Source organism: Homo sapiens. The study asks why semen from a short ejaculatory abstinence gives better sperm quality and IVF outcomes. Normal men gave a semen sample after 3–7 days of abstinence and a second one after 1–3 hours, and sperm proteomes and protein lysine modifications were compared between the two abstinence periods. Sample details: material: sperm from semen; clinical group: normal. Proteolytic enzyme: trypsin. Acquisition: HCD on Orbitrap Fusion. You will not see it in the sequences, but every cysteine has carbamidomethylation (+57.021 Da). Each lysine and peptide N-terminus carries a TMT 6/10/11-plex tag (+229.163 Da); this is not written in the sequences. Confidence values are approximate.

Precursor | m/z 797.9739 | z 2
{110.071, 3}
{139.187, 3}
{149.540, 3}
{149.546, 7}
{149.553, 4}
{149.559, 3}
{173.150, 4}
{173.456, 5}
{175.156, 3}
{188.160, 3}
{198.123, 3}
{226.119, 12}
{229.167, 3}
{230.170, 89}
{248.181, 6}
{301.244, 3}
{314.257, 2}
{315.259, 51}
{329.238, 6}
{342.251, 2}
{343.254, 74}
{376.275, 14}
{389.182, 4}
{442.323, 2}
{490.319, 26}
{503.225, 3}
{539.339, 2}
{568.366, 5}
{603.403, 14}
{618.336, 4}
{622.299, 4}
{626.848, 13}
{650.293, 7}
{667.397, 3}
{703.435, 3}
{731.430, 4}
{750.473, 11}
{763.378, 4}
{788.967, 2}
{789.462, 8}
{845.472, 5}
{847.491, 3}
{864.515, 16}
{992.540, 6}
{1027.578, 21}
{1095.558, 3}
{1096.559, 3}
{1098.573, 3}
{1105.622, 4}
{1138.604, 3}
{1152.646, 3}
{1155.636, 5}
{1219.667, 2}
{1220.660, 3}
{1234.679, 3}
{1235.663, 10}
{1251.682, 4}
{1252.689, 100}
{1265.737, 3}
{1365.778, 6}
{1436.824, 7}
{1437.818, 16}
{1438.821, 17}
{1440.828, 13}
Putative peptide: IPQYNFINK
Probability correct: 99%
Modified residues: only the fixed ones; Theoretical neutral mass: 1593.9285 Da; Mass error: +3.0 ppm; Protein match: Protein SPMIP2 (SPMIP2, Q96LM5); Location: 81-89; Organism: Homo sapiens; Neutral mass: 1593.933 Da; Stretches of unproven order: none
Peak identities: {"376.275": "y1", "490.319": "y2", "603.403": "y3", "750.473": "y4", "864.515": "y5", "1027.578": "y6", "1155.636": "y7", "1252.689": "y8", "626.848": "y8(2+)", "343.254": "b1", "568.366": "b3", "731.430": "b4", "845.472": "b5", "992.540": "b6", "1105.622": "b7", "1219.667": "b8", "847.491": "y5-NH3", "1138.604": "y7-NH3", "1235.663": "y8-NH3", "618.336": "y8-NH3(2+)", "315.259": "a1", "703.435": "a4", "788.967": "p-H2O(2+)", "789.462": "p-NH3(2+)", "198.123": "int PQ-CO", "226.119": "int PQ", "389.182": "int PQY", "503.225": "int PQYN", "650.293": "int PQYNF", "763.378": "int PQYNFI", "230.170": "cleaved tag", "1220.660": "b8+i"}